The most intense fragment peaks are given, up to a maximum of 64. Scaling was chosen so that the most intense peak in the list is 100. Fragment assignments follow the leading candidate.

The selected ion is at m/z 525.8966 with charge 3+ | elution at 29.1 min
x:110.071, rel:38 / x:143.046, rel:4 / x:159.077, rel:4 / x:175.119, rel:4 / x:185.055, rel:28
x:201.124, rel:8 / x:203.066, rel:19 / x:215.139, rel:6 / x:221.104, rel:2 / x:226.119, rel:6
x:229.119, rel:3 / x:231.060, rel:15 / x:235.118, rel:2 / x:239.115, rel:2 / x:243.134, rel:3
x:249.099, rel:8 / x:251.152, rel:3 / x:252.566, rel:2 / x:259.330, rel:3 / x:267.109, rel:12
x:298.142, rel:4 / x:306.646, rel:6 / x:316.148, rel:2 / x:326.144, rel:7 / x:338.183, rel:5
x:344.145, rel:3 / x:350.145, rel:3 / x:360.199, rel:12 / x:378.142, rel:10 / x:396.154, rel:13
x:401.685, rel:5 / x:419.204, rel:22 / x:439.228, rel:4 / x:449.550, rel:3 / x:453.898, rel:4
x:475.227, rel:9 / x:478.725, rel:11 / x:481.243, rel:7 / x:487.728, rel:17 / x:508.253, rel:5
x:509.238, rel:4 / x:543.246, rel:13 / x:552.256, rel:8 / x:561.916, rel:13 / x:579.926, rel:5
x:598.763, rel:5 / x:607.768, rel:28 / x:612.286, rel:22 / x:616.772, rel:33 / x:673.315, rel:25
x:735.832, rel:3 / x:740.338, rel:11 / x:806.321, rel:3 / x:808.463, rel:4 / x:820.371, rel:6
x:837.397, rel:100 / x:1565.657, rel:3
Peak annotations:
* 175.119 = y1
* 360.199 = y3
* 475.227 = y4
* 612.286 = y5
* 306.646 = y5 2+
* 740.338 = y6
* 837.397 = y7
* 419.204 = y7 2+
* 487.728 = y8 2+
* 552.256 = y9 2+
* 616.772 = y10 2+
* 673.315 = y11 2+
* 231.060 = b2
* 344.145 = b3
* 820.371 = y7-NH3
* 478.725 = y8-H2O 2+
* 543.246 = y9-H2O 2+
* 607.768 = y10-H2O 2+
* 203.066 = a2
* 316.148 = a3
* 201.124 = int. DL-CO
* 215.139 = int. LE-CO
* 226.119 = int. PQ
* 229.119 = int. DL
* 235.118 = int. HP
* 239.115 = int. EH-CO
* 243.134 = int. LE
* 249.099 = int. EH-H2O
* 267.109 = int. EH
* 378.142 = int. EEH-H2O
* 396.154 = int. EEH
* 509.238 = int. LEEH
* 110.071 = Imm-H
Possible identities:
1. DDLEEHPQHDNAR | very strong
PTMs: none | Molecular formula: C63H94N22O26 | Calculated monoisotopic mass: 1574.6710 Da | Intensity explained: 79% | Backbone bonds with an ion: 10 of 12 | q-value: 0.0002 | Species: Saccharomyces cerevisiae | Termini: one end was not made by the enzyme | Residues the ladder does not order: N11-A12

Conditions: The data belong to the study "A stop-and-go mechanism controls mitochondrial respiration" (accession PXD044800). Derived from Saccharomyces cerevisiae. Sample conditions: material: mitochondria. Proteolytic enzyme: trypsin. Tandem mass spectra were obtained on Orbitrap Exploris 480.